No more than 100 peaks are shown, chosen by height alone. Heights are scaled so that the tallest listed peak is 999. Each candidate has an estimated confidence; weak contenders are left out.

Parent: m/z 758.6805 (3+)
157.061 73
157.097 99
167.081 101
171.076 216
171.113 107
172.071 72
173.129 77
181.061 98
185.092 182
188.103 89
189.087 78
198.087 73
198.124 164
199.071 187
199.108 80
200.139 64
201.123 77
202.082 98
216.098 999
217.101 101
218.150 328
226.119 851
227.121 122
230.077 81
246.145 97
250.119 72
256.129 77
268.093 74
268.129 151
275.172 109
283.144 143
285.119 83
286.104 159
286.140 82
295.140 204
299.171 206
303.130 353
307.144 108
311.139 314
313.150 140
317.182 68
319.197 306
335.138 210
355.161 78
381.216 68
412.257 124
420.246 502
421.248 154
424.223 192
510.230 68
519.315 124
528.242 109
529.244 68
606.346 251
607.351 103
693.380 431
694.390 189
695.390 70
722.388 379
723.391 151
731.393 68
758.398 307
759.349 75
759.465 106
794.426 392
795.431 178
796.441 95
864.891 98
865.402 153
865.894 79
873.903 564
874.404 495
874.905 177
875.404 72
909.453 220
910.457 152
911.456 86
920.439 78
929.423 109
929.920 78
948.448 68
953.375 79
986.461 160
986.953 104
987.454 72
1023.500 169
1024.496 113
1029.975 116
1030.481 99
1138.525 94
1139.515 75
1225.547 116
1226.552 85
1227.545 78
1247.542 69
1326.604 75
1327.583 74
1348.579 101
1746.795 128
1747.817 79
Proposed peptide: unassigned
Neutral mass: 2273.020 Da

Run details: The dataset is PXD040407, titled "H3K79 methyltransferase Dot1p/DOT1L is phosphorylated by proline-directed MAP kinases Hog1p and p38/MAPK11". The sample was prepared from Saccharomyces cerevisiae. Sample details: material: purified Dot1p protein (gel band). Enzyme: trypsin. Spectrometer: Q Exactive HF.